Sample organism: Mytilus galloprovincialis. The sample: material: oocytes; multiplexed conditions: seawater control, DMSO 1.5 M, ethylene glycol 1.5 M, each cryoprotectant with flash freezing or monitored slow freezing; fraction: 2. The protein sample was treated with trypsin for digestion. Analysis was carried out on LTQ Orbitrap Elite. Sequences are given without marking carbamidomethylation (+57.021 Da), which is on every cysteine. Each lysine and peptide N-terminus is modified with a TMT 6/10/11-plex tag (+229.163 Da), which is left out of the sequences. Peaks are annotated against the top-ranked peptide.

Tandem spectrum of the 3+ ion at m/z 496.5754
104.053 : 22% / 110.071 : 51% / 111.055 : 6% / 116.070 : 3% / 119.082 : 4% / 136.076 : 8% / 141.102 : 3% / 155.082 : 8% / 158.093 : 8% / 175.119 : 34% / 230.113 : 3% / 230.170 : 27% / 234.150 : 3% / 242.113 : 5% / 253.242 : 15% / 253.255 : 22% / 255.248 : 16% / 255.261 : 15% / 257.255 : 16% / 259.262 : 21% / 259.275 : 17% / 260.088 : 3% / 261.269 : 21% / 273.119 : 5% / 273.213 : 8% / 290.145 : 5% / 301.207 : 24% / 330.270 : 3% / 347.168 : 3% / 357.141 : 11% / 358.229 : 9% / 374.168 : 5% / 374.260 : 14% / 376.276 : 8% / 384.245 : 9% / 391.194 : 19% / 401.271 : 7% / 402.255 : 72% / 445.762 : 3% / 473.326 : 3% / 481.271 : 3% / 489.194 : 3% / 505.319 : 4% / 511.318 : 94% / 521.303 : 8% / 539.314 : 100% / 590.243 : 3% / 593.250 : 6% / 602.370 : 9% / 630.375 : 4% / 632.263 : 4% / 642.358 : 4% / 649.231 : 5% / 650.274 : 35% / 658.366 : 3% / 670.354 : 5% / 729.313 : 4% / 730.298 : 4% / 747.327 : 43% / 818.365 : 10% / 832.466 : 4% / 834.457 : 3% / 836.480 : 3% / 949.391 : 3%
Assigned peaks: 539.314 (b3) | 511.318 (a3) | 402.255 (b2) | 110.071 (imm(H)) | 747.327 (y7) | 650.274 (y6) | 175.119 (y1) | 230.170 (whole tag) | 301.207 (b1) | 104.053 (imm(M)) | 391.194 (y3) | 374.260 (a2) | 357.141 (int. PGSD) | 818.365 (y8) | 384.245 (b2-H2O) | 158.093 (y1-NH3) | 273.213 (a1) | 521.303 (b3-H2O) | 155.082 (int. PG) | 593.250 (y5) | 273.119 (y2-NH3) | 374.168 (y7^2+) | 242.113 (int. PGS) | 670.354 (b4) | 290.145 (y2) | 729.313 (y7-H2O) | 730.298 (y7-NH3) | 632.263 (y6-H2O) | 642.358 (a4) | 489.194 (y4-NH3) | 260.088 (int. GSD)
Shortlist:
1. ATHMAPGSDTDR [high]
Intensity explained: 72%
Neutral mass: 1486.704 Da